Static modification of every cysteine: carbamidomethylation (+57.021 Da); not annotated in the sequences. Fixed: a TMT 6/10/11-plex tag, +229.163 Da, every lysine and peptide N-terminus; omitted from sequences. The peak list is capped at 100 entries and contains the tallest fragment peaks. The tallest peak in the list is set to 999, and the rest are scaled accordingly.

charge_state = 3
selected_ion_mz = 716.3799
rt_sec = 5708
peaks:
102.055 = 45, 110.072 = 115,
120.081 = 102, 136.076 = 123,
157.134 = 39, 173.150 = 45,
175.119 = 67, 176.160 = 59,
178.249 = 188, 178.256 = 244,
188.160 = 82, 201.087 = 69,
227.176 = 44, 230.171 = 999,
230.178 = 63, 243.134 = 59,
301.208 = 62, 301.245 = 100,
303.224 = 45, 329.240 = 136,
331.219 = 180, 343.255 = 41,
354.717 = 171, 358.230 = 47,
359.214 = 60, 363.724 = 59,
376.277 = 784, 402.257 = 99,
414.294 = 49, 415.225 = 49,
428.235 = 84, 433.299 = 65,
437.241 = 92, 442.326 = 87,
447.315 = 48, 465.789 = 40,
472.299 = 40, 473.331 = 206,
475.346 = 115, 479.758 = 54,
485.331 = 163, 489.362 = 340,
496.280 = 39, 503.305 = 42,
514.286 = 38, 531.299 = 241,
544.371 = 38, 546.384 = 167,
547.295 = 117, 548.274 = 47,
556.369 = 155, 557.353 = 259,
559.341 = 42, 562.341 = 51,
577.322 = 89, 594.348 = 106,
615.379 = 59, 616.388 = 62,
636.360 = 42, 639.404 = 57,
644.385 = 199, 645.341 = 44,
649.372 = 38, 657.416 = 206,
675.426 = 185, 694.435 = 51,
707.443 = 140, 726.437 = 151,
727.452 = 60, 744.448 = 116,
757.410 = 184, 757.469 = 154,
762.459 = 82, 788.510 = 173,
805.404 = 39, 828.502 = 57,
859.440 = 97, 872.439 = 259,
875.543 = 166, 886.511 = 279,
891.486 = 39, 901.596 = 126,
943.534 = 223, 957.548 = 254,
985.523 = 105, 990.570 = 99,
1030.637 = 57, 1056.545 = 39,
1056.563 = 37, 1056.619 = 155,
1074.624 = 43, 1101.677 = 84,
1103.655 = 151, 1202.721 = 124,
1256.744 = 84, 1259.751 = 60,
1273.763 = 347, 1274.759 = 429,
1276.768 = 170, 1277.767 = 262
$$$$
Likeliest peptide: ALAATSM[Oxidation]AEAIDYW[Dioxidation]K (confidence 90%)
Formula: C90[13C]8H153N19[15N]2O30S | Theoretical neutral mass: 2146.1022 Da | Precursor mass error: +7.3 ppm | Share of listed intensity explained: 29% | Backbone bonds with an ion: 13 of 14 | Stretches of unproven order: A8-E9
Interpreted peaks: y1 at 376.28, y2 at 594.35, y3 at 757.41, y4 at 872.44, y5 at 985.52, y6 at 1056.56, b1 at 301.21, b2 at 414.29, b3 at 485.33, b4 at 556.37, b5 at 657.42, b6 at 744.45, b7 at 891.49, y2-NH3 at 577.32, b5-H2O at 639.40, b6-H2O at 726.44, immonium E at 102.06, immonium Y at 136.08, whole tag at 230.17

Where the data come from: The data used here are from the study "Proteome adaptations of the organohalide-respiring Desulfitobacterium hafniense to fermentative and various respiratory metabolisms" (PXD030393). The biological material was derived from Desulfitobacterium hafniense DCB-2. Sample details: strain: DCB-2; material: cells; extract: OFF-Gel peptide fraction; fraction: 02. Cleavage enzyme: trypsin. Peptides were fragmented with HCD and the spectra were recorded on Orbitrap Fusion Lumos.